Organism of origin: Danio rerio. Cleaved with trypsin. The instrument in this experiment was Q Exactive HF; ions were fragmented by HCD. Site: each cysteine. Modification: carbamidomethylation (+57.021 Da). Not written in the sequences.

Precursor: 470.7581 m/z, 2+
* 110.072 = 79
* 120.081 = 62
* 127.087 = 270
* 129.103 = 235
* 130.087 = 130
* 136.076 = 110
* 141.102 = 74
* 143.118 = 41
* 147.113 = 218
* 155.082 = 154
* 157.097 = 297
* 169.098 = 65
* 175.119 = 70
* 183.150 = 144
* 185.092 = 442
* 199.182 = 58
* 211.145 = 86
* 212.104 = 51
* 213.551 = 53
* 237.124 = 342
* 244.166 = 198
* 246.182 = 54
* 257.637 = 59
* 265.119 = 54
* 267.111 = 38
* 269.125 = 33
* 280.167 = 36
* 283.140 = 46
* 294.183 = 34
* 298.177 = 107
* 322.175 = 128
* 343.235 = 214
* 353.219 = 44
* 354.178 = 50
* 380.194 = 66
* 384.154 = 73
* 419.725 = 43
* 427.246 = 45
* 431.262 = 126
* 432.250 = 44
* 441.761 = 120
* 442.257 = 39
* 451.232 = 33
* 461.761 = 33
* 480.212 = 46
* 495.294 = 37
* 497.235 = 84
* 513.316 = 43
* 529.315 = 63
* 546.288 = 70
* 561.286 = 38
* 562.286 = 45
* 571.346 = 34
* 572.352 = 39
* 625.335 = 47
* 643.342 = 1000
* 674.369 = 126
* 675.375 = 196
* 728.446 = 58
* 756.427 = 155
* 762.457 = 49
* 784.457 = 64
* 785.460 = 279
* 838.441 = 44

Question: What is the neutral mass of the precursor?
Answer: (m/z − 1.00728) × 2 = 939.502 Da.

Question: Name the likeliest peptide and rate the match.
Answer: SPLPDGNLK, probability 99%

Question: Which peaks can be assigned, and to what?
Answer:
147.113 y1
431.262 y4
546.288 y5
643.342 y6
322.175 y6^2+
756.427 y7
427.246 y8^2+
185.092 b2
298.177 b3
129.103 y1-18
130.087 y1-17
625.335 y6-18
280.167 b3-18
157.097 a2
384.154 internal PDGN
Probable second peptide in the scan: GPGGVEVPVK [z=2] - b2 155.082, b3 212.104, y2 246.182, b4 269.125, y3 343.235, b6 497.235, y5 571.346, y8 784.457